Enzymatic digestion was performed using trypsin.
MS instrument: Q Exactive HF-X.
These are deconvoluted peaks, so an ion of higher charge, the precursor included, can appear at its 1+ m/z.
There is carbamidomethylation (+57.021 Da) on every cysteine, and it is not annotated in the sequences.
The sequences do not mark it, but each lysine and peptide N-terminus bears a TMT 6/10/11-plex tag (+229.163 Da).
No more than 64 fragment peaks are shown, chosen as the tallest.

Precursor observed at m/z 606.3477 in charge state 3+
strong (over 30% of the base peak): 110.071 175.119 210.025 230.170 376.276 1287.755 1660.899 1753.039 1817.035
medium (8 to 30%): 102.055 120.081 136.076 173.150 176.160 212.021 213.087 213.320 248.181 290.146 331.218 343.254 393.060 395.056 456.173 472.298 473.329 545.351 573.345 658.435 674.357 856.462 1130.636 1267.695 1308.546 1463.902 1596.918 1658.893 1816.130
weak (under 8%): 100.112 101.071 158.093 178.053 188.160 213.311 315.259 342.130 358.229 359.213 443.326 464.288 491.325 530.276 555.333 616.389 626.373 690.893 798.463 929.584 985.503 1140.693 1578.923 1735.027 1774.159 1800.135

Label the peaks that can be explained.
y1 175.119, y8 1287.755, b1 358.229, b3 530.276, b6 1130.636, b7 1267.695, b8 2+ 690.893, y1-NH3 158.093, parent 1817.035, imm. Q 101.071, imm. H 110.071, imm. Y 136.076, intact tag 230.170

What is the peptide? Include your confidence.
QGDGKWHLVYR
P(correct): 95%
Other possibilities: n/a

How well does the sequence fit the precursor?
The error is +3.5 ppm relative to the theoretical m/z of 606.3456.

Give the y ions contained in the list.
y1 and y8.

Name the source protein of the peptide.
Copine-1 (CPNE1, Q99829), residues 167 to 177.

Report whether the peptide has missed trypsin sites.
1 missed: after K5.